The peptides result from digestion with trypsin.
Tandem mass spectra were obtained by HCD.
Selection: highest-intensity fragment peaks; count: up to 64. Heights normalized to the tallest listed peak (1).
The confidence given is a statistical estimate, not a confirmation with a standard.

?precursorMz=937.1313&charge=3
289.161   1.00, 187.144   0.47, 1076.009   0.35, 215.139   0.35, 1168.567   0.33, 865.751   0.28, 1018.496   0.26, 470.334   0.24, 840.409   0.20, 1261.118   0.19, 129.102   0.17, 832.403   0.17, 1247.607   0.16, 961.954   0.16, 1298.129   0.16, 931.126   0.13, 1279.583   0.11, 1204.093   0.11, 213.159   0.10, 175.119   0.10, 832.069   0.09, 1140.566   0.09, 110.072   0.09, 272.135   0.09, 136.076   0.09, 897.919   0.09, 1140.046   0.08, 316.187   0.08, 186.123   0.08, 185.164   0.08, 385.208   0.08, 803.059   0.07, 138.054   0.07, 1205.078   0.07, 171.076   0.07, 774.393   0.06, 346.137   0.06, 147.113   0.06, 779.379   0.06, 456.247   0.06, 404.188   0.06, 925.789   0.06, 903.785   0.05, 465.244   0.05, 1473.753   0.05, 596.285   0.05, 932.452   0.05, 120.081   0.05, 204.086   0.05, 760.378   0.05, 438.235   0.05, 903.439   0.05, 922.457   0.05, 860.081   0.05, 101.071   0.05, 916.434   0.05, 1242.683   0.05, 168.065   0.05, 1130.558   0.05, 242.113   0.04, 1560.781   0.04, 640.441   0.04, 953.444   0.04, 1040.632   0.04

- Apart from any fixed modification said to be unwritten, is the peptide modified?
  No, there is none to report.

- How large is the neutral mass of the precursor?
  2808.372 Da, the result of (m/z minus 1.00728) times 3.

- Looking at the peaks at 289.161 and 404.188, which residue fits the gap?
  The difference is 115.027, which corresponds to aspartate (D), residue mass 115.027.

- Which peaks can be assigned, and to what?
  175.119 y1+ +R, 289.161 y2+ +N, 404.188 y3+ +D, 840.409 y14++, 897.919 y15++ +D, 961.954 y16++ +Q, 1018.496 y17++ +L, 1076.009 y18++ +D, 1140.046 y19++ +K, 1168.567 y20++ +G, 1204.093 y21++ +A, 1247.607 y22++ +S, 832.069 y22+++, 1298.129 y23++ +T, 865.751 y23+++, 215.139 b2+ +TL, 316.187 b3+ +T, 774.393 b8+, 1130.558 b11+ +LQD, 1261.118 b23++, 272.135 y2-NH3+, 953.444 y16-NH3++, 385.208 b4-H2O+, 456.247 b5-H2O+, 187.144 a2+, 931.126 precursor-H2O+++, 186.123 internal GK, 101.071 Q immonium, 120.081 F immonium, 832.403 y22+++ iso1

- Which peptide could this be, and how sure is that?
  TLTSAGKDLQDNFLTALAMREEDNR (99%)